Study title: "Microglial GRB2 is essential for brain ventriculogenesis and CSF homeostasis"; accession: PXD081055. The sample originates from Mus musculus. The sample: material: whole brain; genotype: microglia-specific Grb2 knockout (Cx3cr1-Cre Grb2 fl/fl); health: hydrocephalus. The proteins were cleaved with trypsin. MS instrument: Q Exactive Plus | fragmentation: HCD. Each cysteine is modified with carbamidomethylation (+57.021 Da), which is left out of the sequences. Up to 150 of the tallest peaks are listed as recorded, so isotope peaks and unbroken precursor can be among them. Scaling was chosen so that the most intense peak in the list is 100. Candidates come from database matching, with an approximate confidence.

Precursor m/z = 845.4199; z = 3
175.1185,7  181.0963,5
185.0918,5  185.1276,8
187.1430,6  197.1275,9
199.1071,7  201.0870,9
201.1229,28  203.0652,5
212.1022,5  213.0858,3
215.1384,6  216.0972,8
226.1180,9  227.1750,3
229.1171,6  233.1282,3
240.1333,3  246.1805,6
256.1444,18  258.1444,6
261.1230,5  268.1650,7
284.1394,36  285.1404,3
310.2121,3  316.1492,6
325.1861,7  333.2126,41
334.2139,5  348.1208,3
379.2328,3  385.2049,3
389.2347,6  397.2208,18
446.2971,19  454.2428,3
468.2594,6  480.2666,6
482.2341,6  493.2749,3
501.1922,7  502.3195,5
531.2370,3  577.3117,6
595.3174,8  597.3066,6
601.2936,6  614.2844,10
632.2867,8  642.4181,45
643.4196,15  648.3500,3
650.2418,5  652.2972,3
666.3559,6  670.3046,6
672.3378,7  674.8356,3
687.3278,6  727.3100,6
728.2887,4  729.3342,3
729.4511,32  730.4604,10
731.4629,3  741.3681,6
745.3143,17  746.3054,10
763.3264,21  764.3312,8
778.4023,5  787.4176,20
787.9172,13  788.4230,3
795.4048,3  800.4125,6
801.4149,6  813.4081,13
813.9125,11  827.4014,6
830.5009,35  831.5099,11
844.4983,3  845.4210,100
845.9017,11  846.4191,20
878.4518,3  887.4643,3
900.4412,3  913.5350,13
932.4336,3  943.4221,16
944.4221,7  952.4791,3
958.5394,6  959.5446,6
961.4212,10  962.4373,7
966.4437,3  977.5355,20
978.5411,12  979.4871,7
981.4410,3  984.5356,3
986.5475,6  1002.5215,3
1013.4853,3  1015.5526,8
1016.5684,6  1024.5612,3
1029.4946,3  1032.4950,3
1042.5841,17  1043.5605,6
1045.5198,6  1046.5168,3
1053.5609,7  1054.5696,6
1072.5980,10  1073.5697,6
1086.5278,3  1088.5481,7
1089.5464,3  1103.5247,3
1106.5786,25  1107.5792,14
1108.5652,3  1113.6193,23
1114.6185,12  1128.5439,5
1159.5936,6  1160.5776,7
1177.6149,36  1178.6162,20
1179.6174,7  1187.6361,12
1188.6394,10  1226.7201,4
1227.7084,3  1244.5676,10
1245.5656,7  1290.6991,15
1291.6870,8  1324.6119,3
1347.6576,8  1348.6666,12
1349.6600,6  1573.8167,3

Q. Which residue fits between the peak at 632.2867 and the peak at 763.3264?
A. Measured gap 131.0397 versus residue mass 131.0405: a match to methionine (M).

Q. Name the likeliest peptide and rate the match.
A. LSDSQTMPTPWLAEM[Oxidation]TSPVISVK
Match probability: 99%

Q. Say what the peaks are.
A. {"181.0963": "PT-H2O internal", "185.0918": "SP internal", "185.1276": "LA internal", "197.1275": "PV internal", "199.1071": "PT internal", "201.0870": "AE internal", "201.1229": "b2", "203.0652": "SD internal", "215.1384": "y4-NH3(2+)", "216.0972": "SQ internal", "246.1805": "y2", "256.1444": "PW-CO internal", "284.1394": "PW internal", "285.1404": "PW internal+i", "310.2121": "PVI internal", "316.1492": "b3", "333.2126": "y3", "334.2139": "y3+i", "348.1208": "AEM[Oxidation] internal", "385.2049": "TSPV internal", "397.2208": "PWL internal", "446.2971": "y4", "468.2594": "PWLA internal", "480.2666": "y9-H2O(2+)", "531.2370": "b5", "597.3066": "PWLAE internal", "614.2844": "b6-H2O", "632.2867": "b6", "642.4181": "y6", "643.4196": "y6+i", "666.3559": "PTPWLA internal", "729.4511": "y7", "730.4604": "y7+i", "731.4629": "y7+2i", "745.3143": "b7-H2O", "746.3054": "b7-NH3", "763.3264": "b7", "764.3312": "b7+i", "778.4023": "y14-H2O(2+)", "787.4176": "y14(2+)", "787.9172": "y14(2+)+i", "788.4230": "y14(2+)+2i", "830.5009": "y8", "831.5099": "y8+i", "845.4210": "precursor(3+)", "913.5350": "y9-CH4SO", "943.4221": "b9-H2O", "944.4221": "b9-H2O+i", "961.4212": "b9", "977.5355": "y9", "978.5411": "y9+i", "1002.5215": "y18(2+)", "1042.5841": "y10-CH4SO", "1088.5481": "y10-H2O", "1089.5464": "y10-H2O+i", "1106.5786": "y10", "1107.5792": "y10+i", "1113.6193": "y11-CH4SO", "1114.6185": "y11-CH4SO+i", "1159.5936": "y11-H2O", "1160.5776": "y11-NH3", "1177.6149": "y11", "1178.6162": "y11+i", "1179.6174": "y11+2i", "1244.5676": "b11", "1245.5656": "b11+i", "1290.6991": "y12", "1573.8167": "y14"}

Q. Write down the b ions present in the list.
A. b2, b3, b5, b6, b7, b9 and b11.

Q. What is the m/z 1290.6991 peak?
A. Ion y12 is the peak at m/z 1290.6991: the last 12 residues (LAEMTSPVISVK), charge 1+.

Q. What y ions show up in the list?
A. y2, y3, y4, y6, y7, y8, y9, y10, y11, y12, y14 and y18.

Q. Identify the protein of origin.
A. Coxsackievirus and adenovirus receptor homolog (Cxadr, P97792), residues 178 to 200.